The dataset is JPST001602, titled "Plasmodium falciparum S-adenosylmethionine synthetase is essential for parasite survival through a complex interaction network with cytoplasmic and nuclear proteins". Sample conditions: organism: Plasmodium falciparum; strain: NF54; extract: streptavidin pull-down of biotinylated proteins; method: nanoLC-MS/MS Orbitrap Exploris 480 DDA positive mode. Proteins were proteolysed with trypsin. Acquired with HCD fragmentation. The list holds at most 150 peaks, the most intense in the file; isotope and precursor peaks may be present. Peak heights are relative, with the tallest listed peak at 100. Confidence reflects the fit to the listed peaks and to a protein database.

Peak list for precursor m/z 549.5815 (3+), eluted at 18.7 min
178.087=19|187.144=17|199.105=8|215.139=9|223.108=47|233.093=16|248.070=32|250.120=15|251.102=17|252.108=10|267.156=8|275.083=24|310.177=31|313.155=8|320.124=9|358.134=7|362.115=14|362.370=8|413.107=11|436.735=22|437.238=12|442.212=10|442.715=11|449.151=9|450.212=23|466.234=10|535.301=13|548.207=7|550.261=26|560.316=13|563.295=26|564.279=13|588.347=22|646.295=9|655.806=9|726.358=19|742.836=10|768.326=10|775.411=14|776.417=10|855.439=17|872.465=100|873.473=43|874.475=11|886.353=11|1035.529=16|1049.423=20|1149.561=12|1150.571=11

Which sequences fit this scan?
YSSC[Carbamidomethyl]NYPTNHIYK
ID confidence: 99%
Next best: n/a

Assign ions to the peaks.
y7 at 872.465, a2 at 223.108, y7 M+1 at 873.473, internal SC[Carbamidomethyl] at 248.070, y2 at 310.177, internal PTNHI at 563.295, internal C[Carbamidomethyl]N at 275.083, internal PTNH at 450.212, y7++ at 436.735, internal PTNHIY at 726.358, b2 at 251.102, y7-NH3 at 855.439, y8 at 1035.529, b2-H2O at 233.093, y6 at 775.411, internal SC[Carbamidomethyl]N at 362.115, y4 at 560.316, y7++ M+1 at 437.238, y9 at 1149.561, y7 M+2 at 874.475, y9 M+1 at 1150.571, internal NH at 252.108, y6 M+1 at 776.417, y10-H2O++ at 646.295, b3-H2O at 320.124